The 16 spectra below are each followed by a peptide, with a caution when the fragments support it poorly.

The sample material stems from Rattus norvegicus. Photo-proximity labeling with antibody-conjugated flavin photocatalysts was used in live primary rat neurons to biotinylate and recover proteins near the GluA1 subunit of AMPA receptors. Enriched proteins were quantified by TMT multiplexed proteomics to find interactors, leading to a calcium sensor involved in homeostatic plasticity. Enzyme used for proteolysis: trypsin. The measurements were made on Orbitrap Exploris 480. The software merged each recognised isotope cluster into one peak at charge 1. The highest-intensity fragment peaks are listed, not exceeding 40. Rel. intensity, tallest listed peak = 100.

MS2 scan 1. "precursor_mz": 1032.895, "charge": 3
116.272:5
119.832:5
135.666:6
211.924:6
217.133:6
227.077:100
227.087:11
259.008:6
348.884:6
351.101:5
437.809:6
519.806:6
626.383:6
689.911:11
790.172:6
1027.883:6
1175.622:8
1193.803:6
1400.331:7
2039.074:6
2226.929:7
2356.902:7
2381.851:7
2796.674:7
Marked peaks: -
Likeliest peptide: no peptide assigned

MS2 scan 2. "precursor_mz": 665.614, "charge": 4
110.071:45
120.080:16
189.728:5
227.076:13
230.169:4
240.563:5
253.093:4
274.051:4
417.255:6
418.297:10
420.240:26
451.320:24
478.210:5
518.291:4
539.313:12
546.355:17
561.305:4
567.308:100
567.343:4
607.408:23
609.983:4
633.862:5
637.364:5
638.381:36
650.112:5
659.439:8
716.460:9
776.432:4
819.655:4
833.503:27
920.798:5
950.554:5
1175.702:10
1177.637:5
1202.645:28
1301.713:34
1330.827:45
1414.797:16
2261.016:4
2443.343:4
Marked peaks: -
Likeliest peptide: no confident match

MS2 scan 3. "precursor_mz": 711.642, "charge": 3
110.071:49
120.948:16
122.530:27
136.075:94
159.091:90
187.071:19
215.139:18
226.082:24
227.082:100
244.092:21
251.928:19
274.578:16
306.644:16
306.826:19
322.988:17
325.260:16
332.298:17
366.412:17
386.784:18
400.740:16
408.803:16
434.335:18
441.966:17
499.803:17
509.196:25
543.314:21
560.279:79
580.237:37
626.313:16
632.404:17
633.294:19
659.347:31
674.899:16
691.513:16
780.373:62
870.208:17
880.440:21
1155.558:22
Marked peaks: -
Likeliest peptide: no peptide assigned

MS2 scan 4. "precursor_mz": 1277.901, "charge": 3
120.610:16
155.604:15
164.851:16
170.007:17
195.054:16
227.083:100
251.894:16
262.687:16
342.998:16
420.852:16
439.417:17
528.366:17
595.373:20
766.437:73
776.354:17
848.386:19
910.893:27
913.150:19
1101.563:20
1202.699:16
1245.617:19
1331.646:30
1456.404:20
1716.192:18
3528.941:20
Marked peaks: -
Likeliest peptide: no reliable match

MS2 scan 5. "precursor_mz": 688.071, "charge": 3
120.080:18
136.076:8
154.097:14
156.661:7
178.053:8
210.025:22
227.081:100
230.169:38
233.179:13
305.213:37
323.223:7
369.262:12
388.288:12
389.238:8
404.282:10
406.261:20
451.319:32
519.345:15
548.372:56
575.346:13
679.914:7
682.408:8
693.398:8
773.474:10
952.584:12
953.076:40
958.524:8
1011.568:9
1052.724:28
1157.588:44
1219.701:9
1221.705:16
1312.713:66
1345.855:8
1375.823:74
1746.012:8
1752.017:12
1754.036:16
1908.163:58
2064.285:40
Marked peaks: -
Likeliest peptide: not identified

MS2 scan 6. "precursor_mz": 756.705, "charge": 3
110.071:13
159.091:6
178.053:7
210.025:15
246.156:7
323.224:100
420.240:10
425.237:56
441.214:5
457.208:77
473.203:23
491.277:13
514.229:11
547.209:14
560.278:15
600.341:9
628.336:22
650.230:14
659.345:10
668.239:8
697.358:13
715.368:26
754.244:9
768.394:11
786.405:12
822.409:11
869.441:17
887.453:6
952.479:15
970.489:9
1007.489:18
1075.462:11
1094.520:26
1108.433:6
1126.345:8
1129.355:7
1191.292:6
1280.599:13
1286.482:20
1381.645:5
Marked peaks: -
Likeliest peptide: not identified

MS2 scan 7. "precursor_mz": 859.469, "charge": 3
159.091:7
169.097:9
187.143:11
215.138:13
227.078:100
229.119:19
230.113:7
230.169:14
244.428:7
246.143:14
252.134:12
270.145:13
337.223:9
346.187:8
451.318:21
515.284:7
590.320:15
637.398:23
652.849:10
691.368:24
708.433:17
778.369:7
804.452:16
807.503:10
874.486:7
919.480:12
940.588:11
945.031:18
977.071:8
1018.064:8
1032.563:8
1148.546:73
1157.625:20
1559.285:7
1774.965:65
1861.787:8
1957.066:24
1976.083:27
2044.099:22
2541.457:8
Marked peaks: -
Likeliest peptide: unidentified

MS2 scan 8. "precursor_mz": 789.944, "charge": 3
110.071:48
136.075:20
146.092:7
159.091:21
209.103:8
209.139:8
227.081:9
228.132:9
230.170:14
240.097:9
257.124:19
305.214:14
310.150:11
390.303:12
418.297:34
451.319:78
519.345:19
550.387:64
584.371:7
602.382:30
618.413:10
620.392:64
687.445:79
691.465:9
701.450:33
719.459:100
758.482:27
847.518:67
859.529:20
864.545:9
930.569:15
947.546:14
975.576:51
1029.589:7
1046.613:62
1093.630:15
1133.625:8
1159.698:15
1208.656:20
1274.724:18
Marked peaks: -
Likeliest peptide: unassigned

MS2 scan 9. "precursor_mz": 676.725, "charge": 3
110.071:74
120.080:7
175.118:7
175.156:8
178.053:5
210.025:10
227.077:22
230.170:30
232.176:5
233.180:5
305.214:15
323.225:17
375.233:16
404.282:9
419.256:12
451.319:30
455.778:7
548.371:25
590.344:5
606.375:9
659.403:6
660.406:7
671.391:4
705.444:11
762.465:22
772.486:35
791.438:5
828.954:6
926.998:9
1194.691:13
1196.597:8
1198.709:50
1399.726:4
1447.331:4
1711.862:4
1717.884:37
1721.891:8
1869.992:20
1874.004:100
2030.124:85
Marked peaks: -
Likeliest peptide: unassigned

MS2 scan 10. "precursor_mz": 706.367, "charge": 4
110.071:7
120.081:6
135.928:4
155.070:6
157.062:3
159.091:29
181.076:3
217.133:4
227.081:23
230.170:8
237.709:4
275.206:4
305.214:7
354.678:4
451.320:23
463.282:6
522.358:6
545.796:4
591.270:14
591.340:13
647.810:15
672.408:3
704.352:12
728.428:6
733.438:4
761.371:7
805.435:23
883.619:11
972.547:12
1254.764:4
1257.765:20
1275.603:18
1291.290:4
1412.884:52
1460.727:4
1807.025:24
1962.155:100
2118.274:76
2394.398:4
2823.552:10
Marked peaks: -
Likeliest peptide: unidentified

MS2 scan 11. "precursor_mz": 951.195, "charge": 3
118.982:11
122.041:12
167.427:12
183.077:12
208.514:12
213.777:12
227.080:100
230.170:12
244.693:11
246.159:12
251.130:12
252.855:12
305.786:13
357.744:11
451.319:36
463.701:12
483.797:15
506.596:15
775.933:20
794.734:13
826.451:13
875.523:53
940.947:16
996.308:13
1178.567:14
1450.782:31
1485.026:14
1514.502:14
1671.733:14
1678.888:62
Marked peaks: -
Likeliest peptide: not identified

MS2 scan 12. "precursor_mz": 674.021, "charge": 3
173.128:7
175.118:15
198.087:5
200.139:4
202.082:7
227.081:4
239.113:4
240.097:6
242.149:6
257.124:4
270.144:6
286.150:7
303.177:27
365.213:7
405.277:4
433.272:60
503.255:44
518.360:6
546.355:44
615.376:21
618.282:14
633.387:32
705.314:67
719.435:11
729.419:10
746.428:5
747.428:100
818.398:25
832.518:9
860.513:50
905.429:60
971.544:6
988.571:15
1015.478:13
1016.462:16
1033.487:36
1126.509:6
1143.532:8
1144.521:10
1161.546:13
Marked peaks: -
Likeliest peptide: unassigned

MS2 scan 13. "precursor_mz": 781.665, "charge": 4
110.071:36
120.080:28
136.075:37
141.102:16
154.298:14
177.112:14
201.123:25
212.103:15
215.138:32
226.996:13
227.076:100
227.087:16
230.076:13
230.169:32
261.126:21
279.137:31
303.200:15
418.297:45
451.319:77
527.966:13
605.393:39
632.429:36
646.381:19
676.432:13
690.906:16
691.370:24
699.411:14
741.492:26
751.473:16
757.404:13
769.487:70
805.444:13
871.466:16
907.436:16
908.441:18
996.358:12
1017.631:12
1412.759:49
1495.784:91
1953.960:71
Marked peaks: -
Likeliest peptide: not identified

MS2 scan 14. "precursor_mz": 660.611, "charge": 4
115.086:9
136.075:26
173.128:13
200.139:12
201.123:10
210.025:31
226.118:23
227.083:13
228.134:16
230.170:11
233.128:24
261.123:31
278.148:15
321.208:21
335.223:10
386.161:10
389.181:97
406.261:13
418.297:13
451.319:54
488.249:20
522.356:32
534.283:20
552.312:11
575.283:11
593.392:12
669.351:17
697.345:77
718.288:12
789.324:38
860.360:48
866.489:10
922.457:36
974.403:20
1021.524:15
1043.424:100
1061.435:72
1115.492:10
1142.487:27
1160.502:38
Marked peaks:
ion	m/z
y1	451.32
y12++	866.49
b6	1021.52
imm. Y	136.08
Likeliest peptide: (+304.21)-ADM(+15.99)NRLIMNYLVTEGFK(+304.21) (very low) / (+304.21)-TAPSPSLPQNLRNYSEEK(+304.21) (very low) / (+304.21)-ADMNRLIM(+15.99)NYLVTEGFK(+304.21) (very low)

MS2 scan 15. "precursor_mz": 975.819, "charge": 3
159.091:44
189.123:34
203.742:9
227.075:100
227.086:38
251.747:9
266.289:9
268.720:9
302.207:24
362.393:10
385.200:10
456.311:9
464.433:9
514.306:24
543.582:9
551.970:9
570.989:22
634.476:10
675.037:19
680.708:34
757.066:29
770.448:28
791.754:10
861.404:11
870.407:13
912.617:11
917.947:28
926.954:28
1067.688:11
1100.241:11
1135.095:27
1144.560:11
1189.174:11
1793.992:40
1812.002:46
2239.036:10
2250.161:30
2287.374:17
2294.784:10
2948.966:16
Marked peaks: -
Likeliest peptide: no reliable match

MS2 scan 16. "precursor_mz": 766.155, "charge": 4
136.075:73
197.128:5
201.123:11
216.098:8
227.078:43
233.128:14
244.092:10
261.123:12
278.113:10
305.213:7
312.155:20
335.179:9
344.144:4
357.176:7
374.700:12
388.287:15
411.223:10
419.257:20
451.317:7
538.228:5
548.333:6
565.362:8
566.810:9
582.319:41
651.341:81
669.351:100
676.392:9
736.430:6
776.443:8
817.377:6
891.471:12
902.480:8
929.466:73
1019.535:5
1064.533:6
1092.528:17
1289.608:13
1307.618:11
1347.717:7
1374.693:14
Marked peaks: -
Likeliest peptide: unidentified